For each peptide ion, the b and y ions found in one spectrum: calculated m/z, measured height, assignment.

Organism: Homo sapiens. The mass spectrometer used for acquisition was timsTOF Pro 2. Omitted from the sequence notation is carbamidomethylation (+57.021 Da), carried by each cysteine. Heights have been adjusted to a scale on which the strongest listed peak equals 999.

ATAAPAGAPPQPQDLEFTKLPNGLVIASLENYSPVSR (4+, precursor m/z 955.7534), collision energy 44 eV
244.129 347 b3
315.166 297 b4
361.219 247 y3
412.219 174 b5
458.272 336 y4
483.256 262 b6
532.772 328 y9^2+
540.278 482 b7
545.304 999 y5
611.315 397 b8
611.807 397 y11^2+
668.349 328 y12^2+
708.367 501 y6
717.883 89 y13^2+
822.410 301 y7
933.479 208 b11
951.453 320 y8
1064.537 158 y9
1137.082 247 b23^2+
1151.569 289 y10
1153.131 131 y21^2+
1158.590 285 b13
1193.624 312 b24^2+
1222.606 100 y11
1243.158 262 b25^2+
1274.194 420 y23^2+
1299.700 123 b26^2+
1335.690 251 y12
1378.734 185 b28^2+
1395.737 131 y25^2+
1434.759 259 y13
1444.264 266 y26^2+

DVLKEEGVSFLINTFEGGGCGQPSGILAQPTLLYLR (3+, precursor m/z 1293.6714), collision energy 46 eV
451.266 566 y3
564.350 557 y4
585.324 477 b5
714.367 707 b6
771.456 981 y14^2+
870.457 380 b8
875.535 999 y7
957.489 742 b9
1003.594 928 y8
1029.544 866 y20^2+
1074.631 716 y9
1077.015 716 b20^2+
1094.065 707 y21^2+
1104.557 477 b10
1169.555 433 b22^2+
1217.641 539 b11
1330.725 80 b12
1346.650 672 b26^2+
1461.763 628 y27^2+
1541.905 557 y14

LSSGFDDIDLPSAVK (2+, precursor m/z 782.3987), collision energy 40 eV
317.218 153 y3
345.177 238 b4
404.250 81 y4
492.245 216 b5
501.303 999 y5
607.272 125 b6
614.387 400 y6
722.299 183 b7
729.414 701 y7
835.383 56 b8
842.498 430 y8
950.410 124 b9
957.525 244 y9
1063.494 100 b10
1072.552 312 y10
1219.620 173 y11
1276.642 93 y12
1363.674 88 y13
1450.706 127 y14